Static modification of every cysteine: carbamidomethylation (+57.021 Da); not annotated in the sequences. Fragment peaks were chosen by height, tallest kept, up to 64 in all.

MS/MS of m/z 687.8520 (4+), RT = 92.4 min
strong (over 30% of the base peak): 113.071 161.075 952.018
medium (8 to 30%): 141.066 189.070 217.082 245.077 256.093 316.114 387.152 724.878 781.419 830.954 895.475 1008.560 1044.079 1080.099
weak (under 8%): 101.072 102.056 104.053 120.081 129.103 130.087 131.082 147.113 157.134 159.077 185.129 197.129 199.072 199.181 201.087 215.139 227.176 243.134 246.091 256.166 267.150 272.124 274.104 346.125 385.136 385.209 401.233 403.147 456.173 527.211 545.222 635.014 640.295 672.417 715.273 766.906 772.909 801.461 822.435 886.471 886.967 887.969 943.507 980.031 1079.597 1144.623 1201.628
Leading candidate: GMGTDEAAIIEVLSSRTSEERQQIK [confident, 99%]
Modified residues: none; Elemental formula: C113H194N34O43S; Precursor error: +1.1 ppm; Share of listed intensity explained: 75%; Bond coverage: 14 of 24; Species: Mus musculus; Precursor neutral mass: 2747.379 Da; Order not shown by the fragments: G1-M2, D5-E6, S14-E19, R21-I24
Fragment matches: 161.075: a2+; 952.018: y16++; 895.475: y15++; 189.070: b2+; 830.954: y14++; 245.077: DE internal; 316.114: DEA internal; 1008.560: y17++; 781.419: y13++; 256.093: GTD-H2O internal; 1044.079: y18++; 217.082: TD internal; 141.066: GT-H2O internal; 1080.099: y19++ 13C; 387.152: DEAA internal; 724.878: y12++; 131.082: GT-CO internal; 243.134: IE internal; 159.077: GT internal; 1079.597: y19++; 801.461: y6+; 157.134: AI-CO internal; 199.181: II-CO internal; 886.967: y15-NH3++; 246.091: b3+; 129.103: y1-H2O+; 943.507: y16-NH3++; 274.104: GTD internal; 256.166: AAI internal; 272.124: EAA internal; 635.014: y16+++; 147.113: y1+; 104.053: imm M; 822.435: y14-NH3++; 886.471: y15-H2O++; 185.129: AI internal; 215.139: IE-CO internal; 199.072: TD-H2O internal; 201.087: EA internal; 672.417: y5+; 715.273: b8-H2O+; 102.056: imm E; 130.087: y1-NH3+; 403.147: GTDE internal; 1201.628: y21++; 401.233: y6++; 346.125: TDE internal; 101.072: imm Q; 772.909: y13-NH3++; 227.176: II internal; 385.209: EAAI internal

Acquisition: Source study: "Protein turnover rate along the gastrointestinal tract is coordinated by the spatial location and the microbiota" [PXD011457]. This one is from Mus musculus. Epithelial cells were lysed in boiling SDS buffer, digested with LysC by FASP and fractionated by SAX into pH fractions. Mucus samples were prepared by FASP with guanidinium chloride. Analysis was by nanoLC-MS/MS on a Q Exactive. Fragmentation was carried out by HCD.